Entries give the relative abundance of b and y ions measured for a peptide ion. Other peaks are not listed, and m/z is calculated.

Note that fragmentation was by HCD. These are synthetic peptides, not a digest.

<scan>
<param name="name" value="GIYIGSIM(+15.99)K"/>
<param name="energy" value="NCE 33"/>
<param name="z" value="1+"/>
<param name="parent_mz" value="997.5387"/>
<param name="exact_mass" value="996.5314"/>
<peak_mz>147.113 171.113 294.148 334.176 407.232 447.260 494.264 504.282 551.286 591.314 664.370 704.398 827.433 851.433</peak_mz>
<int>53 68 612 999 273 210 256 137 580 400 227 90 171 17</int>
<ion>"y(1)" "b(2)" "y(2)" "b(3)" "y(3)" "b(4)" "y(4)" "b(5)" "y(5)" "b(6)" "y(6)" "b(7)" "y(7)" "b(8)"</ion>
</scan>

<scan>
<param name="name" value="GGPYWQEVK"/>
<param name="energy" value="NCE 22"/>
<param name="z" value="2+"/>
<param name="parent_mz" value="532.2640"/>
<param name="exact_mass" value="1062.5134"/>
<peak_mz>115.050 147.113 212.103 246.181 375.166 375.224 426.716 475.243 503.282 503.753 561.246 689.362 818.347 852.425 917.415 949.478</peak_mz>
<int>15 74 52 41 35 33 2 999 81 48 44 140 10 55 28 19</int>
<ion>"b(2)" "y(1)" "b(3)" "y(2)" "b(4)" "y(3)" "y(6)++" "y(7)++" "y(4)" "y(8)++" "b(5)" "y(5)" "b(7)" "y(6)" "b(8)" "y(7)"</ion>
</scan>

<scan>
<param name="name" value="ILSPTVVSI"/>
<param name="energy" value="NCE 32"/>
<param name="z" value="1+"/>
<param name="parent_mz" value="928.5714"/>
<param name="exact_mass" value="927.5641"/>
<peak_mz>132.102 219.134 227.175 314.207 318.202 411.260 417.271 512.308 518.318 611.376 615.371 702.403 710.445 797.477</peak_mz>
<int>16 363 590 805 128 530 87 317 23 767 999 166 251 51</int>
<ion>"y(1)" "y(2)" "b(2)" "b(3)" "y(3)" "b(4)" "y(4)" "b(5)" "y(5)" "b(6)" "y(6)" "y(7)" "b(7)" "b(8)"</ion>
</scan>

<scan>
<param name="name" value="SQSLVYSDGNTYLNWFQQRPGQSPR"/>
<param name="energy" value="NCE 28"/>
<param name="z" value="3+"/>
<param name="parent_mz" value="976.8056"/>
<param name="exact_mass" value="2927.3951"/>
<peak_mz>175.119 216.098 303.130 416.214 515.282 1025.006 1082.520 1126.036 1207.567 1257.101 1313.643 1357.160</peak_mz>
<int>49 219 157 139 74 351 189 434 999 396 70 224</int>
<ion>"y(1)" "b(2)" "b(3)" "b(4)" "b(5)" "y(17)++" "y(18)++" "y(19)++" "y(20)++" "y(21)++" "y(22)++" "y(23)++"</ion>
</scan>

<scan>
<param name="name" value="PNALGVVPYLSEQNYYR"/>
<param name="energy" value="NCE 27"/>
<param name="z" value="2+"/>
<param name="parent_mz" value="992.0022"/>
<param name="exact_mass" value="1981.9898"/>
<peak_mz>212.103 283.140 396.224 453.246 552.314 651.382 666.815 716.349 743.347 748.435 959.422 1072.506 1235.569 1332.622 1431.690 1530.759 1587.780 1700.864</peak_mz>
<int>78 231 118 80 302 252 16 21 17 14 57 22 28 999 254 43 182 44</int>
<ion>"b(2)" "b(3)" "b(4)" "b(5)" "b(6)" "b(7)" "y(10)++" "y(11)++" "y(5)" "b(8)" "y(7)" "y(8)" "y(9)" "y(10)" "y(11)" "y(12)" "y(13)" "y(14)"</ion>
</scan>

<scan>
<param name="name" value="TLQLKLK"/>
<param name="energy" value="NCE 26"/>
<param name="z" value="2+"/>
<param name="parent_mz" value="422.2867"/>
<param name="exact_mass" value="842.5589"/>
<peak_mz>147.113 215.139 260.197 315.221 343.198 371.763 388.292 501.376 629.434 742.519</peak_mz>
<int>488 390 180 87 114 215 111 258 999 59</int>
<ion>"y(1)" "b(2)" "y(2)" "y(5)++" "b(3)" "y(6)++" "y(3)" "y(4)" "y(5)" "y(6)"</ion>
</scan>

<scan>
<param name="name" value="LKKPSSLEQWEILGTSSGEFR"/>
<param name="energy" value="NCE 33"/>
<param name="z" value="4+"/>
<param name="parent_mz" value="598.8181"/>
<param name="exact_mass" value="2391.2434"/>
<peak_mz>175.119 226.119 242.186 322.187 442.266 451.230 506.295 508.251 595.283 599.335 663.856 682.315 720.398 776.940 783.363 805.451 840.385 883.525 953.469</peak_mz>
<int>195 42 185 246 73 66 197 340 455 999 564 395 488 86 143 43 580 53 175</int>
<ion>"y(1)" "y(3)++" "b(2)" "y(2)" "b(8)++" "y(3)" "b(9)++" "y(4)" "y(5)" "b(10)++" "b(11)++" "y(6)" "b(12)++" "b(13)++" "y(7)" "b(14)++" "y(8)" "b(8)" "y(9)"</ion>
</scan>

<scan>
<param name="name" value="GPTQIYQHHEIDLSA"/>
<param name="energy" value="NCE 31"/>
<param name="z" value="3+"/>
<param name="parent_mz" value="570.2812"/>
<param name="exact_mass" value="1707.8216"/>
<peak_mz>155.081 177.087 256.129 384.188 461.225 497.272 525.254 531.759 596.281 652.823 710.336 766.878 788.394 810.394 921.442 925.453 1191.554</peak_mz>
<int>262 781 190 161 46 115 48 171 999 688 85 498 65 158 127 53 52</int>
<ion>"b(2)" "y(2)" "b(3)" "b(4)" "y(8)++" "b(5)" "y(9)++" "b(9)++" "b(10)++" "b(11)++" "b(12)++" "b(13)++" "b(7)" "b(14)++" "y(8)" "b(8)" "b(10)"</ion>
</scan>